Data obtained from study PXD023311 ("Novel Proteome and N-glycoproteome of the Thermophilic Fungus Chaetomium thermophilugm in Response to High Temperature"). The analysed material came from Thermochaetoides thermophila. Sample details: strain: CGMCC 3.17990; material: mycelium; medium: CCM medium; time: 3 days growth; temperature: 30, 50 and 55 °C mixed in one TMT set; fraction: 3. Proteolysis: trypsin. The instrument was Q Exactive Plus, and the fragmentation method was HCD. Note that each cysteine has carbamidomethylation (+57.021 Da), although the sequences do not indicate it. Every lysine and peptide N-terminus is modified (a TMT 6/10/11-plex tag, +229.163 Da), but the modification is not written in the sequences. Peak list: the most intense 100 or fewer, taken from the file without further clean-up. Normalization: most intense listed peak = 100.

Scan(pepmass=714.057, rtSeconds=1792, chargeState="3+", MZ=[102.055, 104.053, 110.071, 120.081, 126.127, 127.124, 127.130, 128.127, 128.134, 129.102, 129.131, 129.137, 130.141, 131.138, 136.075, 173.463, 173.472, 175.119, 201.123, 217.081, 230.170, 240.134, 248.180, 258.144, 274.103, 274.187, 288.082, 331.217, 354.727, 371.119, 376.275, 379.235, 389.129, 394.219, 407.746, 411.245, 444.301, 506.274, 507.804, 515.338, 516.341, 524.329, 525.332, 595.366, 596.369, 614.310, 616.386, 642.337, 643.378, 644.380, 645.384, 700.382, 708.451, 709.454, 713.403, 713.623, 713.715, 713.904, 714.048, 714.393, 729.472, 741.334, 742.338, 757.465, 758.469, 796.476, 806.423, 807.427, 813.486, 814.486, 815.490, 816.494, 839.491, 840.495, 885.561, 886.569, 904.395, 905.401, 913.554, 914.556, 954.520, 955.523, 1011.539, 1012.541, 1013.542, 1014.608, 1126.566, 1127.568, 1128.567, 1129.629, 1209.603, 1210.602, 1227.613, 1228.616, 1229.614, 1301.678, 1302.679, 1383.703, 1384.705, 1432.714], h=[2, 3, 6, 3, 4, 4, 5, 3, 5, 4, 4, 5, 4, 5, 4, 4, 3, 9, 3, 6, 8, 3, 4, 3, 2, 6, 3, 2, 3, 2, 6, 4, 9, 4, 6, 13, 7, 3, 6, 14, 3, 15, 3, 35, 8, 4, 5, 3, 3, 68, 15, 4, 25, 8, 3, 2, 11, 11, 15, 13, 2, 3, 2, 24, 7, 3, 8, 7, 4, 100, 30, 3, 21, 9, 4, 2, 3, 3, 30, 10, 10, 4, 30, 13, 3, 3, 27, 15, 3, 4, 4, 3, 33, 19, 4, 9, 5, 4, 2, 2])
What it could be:
#1 TLAELGVTDGDMLALHVR	0.99
Modified residues: only the fixed ones; Elemental formula: C90[13C]4H159N24[15N]O29S; Backbone bonds with an ion: 17 of 17; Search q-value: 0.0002; Species: Chaetomium thermophilum; Observed mass: 2139.149 Da
Peak assignments:
m/z 102.055: imm(E)
m/z 104.053: imm(M)
m/z 110.071: imm(H)
m/z 126.127: tag reporter
m/z 127.124: tag reporter
m/z 127.130: tag reporter
m/z 128.127: tag reporter
m/z 128.134: tag reporter
m/z 129.131: tag reporter
m/z 129.137: tag reporter
m/z 130.141: tag reporter
m/z 131.138: tag reporter
m/z 175.119: y1
m/z 201.123: VT internal
m/z 217.081: TD internal
m/z 230.170: whole tag
m/z 240.134: GVT-H2O internal
m/z 258.144: GVT internal
m/z 274.103: TDG internal
m/z 274.187: y2
m/z 288.082: DGD internal
m/z 331.217: b1
m/z 354.727: y6++
m/z 389.129: TDGD internal
m/z 394.219: y3-NH3
m/z 411.245: y3
m/z 444.301: b2
m/z 506.274: y9++
m/z 515.338: b3
m/z 516.341: b3 iso1
m/z 524.329: y4
m/z 525.332: y4 iso1
m/z 595.366: y5
m/z 596.369: y5 iso1
m/z 614.310: y11++
m/z 616.386: a4
m/z 644.380: b4
m/z 645.384: b4 iso1
m/z 708.451: y6
m/z 709.454: y6 iso1
m/z 729.472: a5
m/z 757.465: b5
m/z 758.469: b5 iso1
m/z 796.476: b6-H2O
m/z 814.486: b6
m/z 815.490: b6 iso1
m/z 816.494: b6 iso2
m/z 839.491: y7
m/z 840.495: y7 iso1
m/z 885.561: a7
m/z 886.569: a7 iso1
m/z 913.554: b7
m/z 914.556: b7 iso1
m/z 954.520: y8
m/z 955.523: y8 iso1
m/z 1011.539: y9
m/z 1012.541: y9 iso1
m/z 1013.542: y9 iso2
m/z 1014.608: b8
m/z 1126.566: y10
m/z 1127.568: y10 iso1
m/z 1128.567: y10 iso2
m/z 1129.629: b9
m/z 1209.603: y11-H2O
m/z 1210.602: y11-H2O iso1
m/z 1227.613: y11
m/z 1228.616: y11 iso1
m/z 1229.614: y11 iso2
m/z 1301.678: b11
m/z 1302.679: b11 iso1
m/z 1383.703: y13
m/z 1384.705: y13 iso1
m/z 1432.714: b12